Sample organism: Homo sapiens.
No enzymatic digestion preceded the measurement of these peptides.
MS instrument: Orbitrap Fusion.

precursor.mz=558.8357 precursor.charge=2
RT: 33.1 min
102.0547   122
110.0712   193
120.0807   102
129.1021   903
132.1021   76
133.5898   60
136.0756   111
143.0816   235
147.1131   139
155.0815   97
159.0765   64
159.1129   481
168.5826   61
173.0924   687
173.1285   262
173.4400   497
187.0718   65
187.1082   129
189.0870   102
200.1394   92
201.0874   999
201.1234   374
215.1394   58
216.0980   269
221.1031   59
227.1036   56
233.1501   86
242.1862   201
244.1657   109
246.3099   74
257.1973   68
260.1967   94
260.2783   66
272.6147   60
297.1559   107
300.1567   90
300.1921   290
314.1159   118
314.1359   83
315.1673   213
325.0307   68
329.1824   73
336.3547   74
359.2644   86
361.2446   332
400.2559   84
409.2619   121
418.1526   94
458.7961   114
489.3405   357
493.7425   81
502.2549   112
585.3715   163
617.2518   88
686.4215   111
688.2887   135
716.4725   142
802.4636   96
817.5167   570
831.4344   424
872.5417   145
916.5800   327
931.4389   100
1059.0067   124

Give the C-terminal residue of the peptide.
L/I, leucine or isoleucine.

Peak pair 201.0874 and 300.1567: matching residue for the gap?
Observed difference: 99.0693. Matching residue: valine (V). Residue mass: 99.0684.

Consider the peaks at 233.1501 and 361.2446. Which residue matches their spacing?
Measured gap 128.0945 versus residue mass 128.0950: a match to lysine (K).

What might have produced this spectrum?
AEVTNIKKTL, 99%

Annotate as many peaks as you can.
132.1021 = y1, 233.1501 = y2, 361.2446 = y3, 489.3405 = y4, 716.4725 = y6, 817.5167 = y7, 409.2619 = y7^2+, 916.5800 = y8, 458.7961 = y8^2+, 201.0874 = b2, 300.1567 = b3, 215.1394 = y2-H2O, 400.2559 = y7-H2O^2+, 173.0924 = a2, 297.1559 = internal VTN-H2O, 315.1673 = internal VTN, 329.1824 = internal TNI, 102.0547 = immonium E

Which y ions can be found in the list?
y1, y2, y3, y4, y6, y7 and y8.

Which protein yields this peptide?
COP9 signalosome complex subunit 7b (COPS7B, Q9H9Q2), residues 211 to 220.

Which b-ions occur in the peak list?
b2 and b3.